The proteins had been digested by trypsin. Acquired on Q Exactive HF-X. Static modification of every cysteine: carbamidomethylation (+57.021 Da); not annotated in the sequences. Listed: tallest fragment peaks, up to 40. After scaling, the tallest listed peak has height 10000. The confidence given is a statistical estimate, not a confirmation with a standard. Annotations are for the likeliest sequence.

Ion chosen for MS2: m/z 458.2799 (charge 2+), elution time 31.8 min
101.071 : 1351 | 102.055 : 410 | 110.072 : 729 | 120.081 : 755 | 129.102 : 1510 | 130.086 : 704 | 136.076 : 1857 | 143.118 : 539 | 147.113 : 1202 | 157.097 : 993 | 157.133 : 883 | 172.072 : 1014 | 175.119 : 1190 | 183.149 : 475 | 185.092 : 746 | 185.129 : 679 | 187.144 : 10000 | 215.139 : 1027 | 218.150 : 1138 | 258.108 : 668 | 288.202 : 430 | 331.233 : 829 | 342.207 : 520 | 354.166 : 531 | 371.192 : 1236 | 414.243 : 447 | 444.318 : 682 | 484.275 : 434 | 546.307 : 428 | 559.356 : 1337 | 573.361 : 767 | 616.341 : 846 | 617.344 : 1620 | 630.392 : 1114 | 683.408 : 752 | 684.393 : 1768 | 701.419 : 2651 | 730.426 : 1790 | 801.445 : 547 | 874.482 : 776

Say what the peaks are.
y1 147.113, y2 218.150, y3 331.233, y4 444.318, y5 573.361, y6 701.419, b2 215.139, y1-H2O 129.102, y1-NH3 130.086, y6-H2O 683.408, y6-NH3 684.393, y6-H2O 2+ 342.207, a2 187.144, internal LA-CO 157.133, internal LA 185.129, internal QE 258.108, internal IQE 371.192, internal IQEL 484.275, imm(Q) 101.071, imm(E) 102.055

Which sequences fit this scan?
TIQELLAK 99%

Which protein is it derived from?
Inter-alpha-trypsin inhibitor heavy chain H1 (ITIH1, P19827, Homo sapiens), residues 570 to 577.

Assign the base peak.
The annotation at m/z 187.144 is a2, which stands for the first 2 residues (TI), charge 1+, minus CO.

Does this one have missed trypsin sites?
No, none.